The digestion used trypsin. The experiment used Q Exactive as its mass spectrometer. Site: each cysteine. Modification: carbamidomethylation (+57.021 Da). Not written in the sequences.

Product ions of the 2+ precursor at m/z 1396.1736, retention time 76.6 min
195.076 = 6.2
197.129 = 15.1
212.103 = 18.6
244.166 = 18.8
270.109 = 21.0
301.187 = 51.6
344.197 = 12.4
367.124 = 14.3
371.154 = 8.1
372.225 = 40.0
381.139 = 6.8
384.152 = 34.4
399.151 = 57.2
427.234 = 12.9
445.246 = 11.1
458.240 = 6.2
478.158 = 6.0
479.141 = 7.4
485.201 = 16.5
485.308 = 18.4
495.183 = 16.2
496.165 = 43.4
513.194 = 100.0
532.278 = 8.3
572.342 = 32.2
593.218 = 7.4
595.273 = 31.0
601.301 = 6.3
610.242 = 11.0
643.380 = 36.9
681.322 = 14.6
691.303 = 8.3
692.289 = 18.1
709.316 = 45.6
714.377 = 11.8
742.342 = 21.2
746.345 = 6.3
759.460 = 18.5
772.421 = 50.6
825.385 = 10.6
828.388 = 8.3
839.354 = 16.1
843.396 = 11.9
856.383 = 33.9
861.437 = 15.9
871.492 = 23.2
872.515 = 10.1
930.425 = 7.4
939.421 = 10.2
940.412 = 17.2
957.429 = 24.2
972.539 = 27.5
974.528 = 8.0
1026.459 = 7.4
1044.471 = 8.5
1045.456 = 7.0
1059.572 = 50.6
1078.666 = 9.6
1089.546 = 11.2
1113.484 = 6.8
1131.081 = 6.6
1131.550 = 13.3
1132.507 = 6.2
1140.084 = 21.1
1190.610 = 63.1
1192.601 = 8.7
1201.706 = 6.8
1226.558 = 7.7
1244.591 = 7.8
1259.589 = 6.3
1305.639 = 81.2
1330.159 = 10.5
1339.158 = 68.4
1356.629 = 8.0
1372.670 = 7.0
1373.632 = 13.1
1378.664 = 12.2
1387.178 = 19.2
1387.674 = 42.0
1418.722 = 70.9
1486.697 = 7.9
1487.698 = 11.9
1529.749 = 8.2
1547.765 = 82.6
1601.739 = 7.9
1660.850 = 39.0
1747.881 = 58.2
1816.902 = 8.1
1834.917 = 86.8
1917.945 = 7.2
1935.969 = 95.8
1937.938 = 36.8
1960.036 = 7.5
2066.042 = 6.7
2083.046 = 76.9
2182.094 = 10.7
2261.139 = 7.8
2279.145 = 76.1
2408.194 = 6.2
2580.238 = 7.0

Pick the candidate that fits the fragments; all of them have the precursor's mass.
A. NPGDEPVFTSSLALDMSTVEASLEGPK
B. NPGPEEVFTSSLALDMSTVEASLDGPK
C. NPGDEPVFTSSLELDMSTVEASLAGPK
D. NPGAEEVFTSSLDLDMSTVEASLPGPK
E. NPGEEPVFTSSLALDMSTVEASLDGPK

Option C, NPGDEPVFTSSLELDMSTVEASLAGPK.

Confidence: firm
Fragment matches: 244.166: y2; 301.187: y3; 372.225: y4; 485.308: y5; 572.342: y6; 643.380: y7; 772.421: y8; 871.492: y9; 972.539: y10; 1059.572: y11; 1190.610: y12; 1305.639: y13; 1418.722: y14; 1547.765: y15; 1660.850: y16; 1747.881: y17; 1834.917: y18; 1935.969: y19; 2083.046: y20; 2182.094: y21; 2279.145: y22; 1140.084: y22^2; 2408.194: y23; 2580.238: y25; 1339.158: y26^2; 212.103: b2; 384.152: b4; 513.194: b5; 610.242: b6; 709.316: b7; 856.383: b8; 957.429: b9; 1044.471: b10; 1244.591: b12; 1373.632: b13; 1486.697: b14; 1601.739: b15; 1529.749: y15-H2O; 1816.902: y18-H2O; 1917.945: y19-H2O; 2261.139: y22-H2O; 1131.081: y22-H2O^2; 1330.159: y26-H2O^2; 195.076: b2-NH3; 367.124: b4-NH3; 495.183: b5-H2O; 496.165: b5-NH3; 593.218: b6-NH3; 691.303: b7-H2O; 692.289: b7-NH3; 839.354: b8-NH3; 939.421: b9-H2O; 940.412: b9-NH3; 1026.459: b10-H2O; 1113.484: b11-H2O; 1226.558: b12-H2O; 485.201: a5; 681.322: a7; 828.388: a8; 1387.178: parent-H2O^2; 1387.674: parent-NH3^2; 197.129: int PV; 270.109: int PGD; 344.197: int PVF; 399.151: int PGDE; 445.246: int PVFT; 532.278: int PVFTS; 595.273: int PGDEPV; 1487.698: b14 iso1